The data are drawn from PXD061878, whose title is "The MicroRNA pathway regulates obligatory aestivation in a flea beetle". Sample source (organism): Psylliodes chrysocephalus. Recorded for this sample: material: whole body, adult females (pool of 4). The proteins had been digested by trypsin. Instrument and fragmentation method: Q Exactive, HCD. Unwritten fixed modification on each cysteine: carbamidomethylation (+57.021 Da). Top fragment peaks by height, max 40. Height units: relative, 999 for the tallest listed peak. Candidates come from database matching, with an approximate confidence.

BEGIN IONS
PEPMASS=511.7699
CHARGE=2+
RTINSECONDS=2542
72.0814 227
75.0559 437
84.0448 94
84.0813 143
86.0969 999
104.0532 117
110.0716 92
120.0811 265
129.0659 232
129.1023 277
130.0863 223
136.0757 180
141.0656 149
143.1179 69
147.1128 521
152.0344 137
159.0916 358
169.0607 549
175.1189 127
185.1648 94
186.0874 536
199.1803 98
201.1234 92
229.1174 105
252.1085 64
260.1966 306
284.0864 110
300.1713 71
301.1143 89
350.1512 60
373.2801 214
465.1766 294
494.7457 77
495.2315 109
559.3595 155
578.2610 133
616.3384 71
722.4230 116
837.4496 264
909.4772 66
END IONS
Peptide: GQDYWLIK
Estimated confidence: high
Precursor error: +1.9 ppm | Share of listed intensity explained: 68% | Cleavages seen: 6 of 7 | Source protein: Digestive cysteine proteinase 1 (PSYICH_LOCUS10372, A0A9P0GGN1) | Taxon: Psylliodes chrysocephalus | Precursor neutral mass: 1021.525 Da | Residues whose order the peaks leave open: G1-Q2
Assignments: 147.1128 y(1), 260.1966 y(2), 373.2801 y(3), 559.3595 y(4), 722.4230 y(5), 837.4496 y(6), 186.0874 b(2), 301.1143 b(3), 129.1023 y(1)-18, 130.0863 y(1)-17, 169.0607 b(2)-17, 284.0864 b(3)-17, 300.1713 int WL, 350.1512 int YW, 465.1766 int DYW, 578.2610 int DYWL, 84.0448 Imm-Q-17, 84.0813 Imm-K-17, 86.0969 Imm-L/I, 136.0757 Imm-Y, 159.0916 Imm-W